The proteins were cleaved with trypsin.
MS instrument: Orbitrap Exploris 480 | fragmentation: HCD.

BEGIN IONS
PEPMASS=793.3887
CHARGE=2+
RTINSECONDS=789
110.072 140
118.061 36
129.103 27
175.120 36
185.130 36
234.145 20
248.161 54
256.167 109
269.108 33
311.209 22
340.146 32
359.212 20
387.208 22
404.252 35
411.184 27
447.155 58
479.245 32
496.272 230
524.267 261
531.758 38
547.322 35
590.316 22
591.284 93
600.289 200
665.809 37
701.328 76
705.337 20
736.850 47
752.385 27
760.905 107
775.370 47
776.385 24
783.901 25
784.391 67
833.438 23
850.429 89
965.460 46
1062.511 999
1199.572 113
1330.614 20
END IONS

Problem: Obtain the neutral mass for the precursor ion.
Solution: A neutral mass of 1584.763 Da follows from (m/z − 1.00728) × 2.

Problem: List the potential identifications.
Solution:
1. LAAMHPDSSEATVTR (high, 99%)

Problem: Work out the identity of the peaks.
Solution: {"1062.511": "y(10)", "524.267": "b(5)", "496.272": "a(5)", "600.289": "y(11)(2+)", "110.072": "imm H", "1199.572": "y(11)", "256.167": "b(3)", "591.284": "y(11)-18(2+)", "850.429": "y(8)", "701.328": "y(13)(2+)", "784.391": "p-18(2+)", "736.850": "y(14)(2+)", "965.460": "y(9)", "531.758": "y(10)(2+)", "665.809": "y(12)(2+)", "175.120": "y(1)", "185.130": "b(2)", "547.322": "y(5)", "269.108": "MH internal", "340.146": "AMH internal", "411.184": "AAMH internal", "387.208": "b(4)", "1330.614": "y(12)", "359.212": "a(4)"}

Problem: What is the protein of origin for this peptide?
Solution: Lon protease (lon, A0A0H3A8D8, Nitratidesulfovibrio vulgaris), residues 360 to 374.

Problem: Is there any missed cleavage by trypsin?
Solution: Zero.

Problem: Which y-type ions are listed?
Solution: y1, y5, y8, y9, y10, y11, y12, y13 and y14.

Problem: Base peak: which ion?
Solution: m/z 1062.511 is labelled y(10), which refers to the last 10 residues (PDSSEATVTR), charge 1+.